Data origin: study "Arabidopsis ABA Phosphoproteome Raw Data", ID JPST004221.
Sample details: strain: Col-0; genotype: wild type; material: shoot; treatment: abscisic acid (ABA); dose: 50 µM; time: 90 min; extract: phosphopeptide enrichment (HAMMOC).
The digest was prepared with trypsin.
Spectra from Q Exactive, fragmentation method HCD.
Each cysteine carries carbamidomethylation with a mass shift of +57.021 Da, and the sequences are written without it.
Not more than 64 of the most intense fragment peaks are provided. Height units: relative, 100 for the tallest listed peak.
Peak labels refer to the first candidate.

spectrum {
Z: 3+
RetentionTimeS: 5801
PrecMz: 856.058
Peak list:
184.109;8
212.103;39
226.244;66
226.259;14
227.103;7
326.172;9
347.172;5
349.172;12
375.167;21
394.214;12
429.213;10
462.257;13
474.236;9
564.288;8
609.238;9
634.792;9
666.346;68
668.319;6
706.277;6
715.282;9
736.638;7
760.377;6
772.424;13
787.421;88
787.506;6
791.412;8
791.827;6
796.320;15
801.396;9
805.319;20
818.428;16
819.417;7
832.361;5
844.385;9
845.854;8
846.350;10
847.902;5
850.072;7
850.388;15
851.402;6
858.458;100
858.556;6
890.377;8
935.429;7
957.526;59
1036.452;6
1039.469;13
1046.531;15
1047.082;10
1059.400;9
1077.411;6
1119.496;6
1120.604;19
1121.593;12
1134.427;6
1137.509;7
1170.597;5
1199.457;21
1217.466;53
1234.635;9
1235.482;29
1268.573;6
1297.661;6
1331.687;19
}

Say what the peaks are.
349.172	y3 +SDK
462.257	y4 +L
787.421	y7 +PEV
394.214	y7 2+
858.458	y8 +A
957.526	y9 +V
1234.635	y11 +NY
1331.687	y12 +P
666.346	y12 2+
1077.411	b9
1134.427	b10 +G
1235.482	b11 +T
805.319	b14 2+ +PNY
890.377	b16 2+ +VA
1059.400	b9-H2O
1036.452	b10-H3PO4
1137.509	b11-H3PO4
1217.466	b11-H2O
609.238	b11-H2O 2+
715.282	b13-NH3 2+
796.320	b14-H2O 2+
845.854	b15-H2O 2+
850.388	precursor-NH3 3+
184.109	internal PN-CO
212.103	internal PN
227.103	internal PE
326.172	internal PEV
375.167	internal PNY
474.236	internal PNYV
846.350	b15-H2O 2+ isotope

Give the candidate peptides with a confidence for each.
EDGLLHT[Phospho]ACGTPNYVAPEVLSDK (0.99)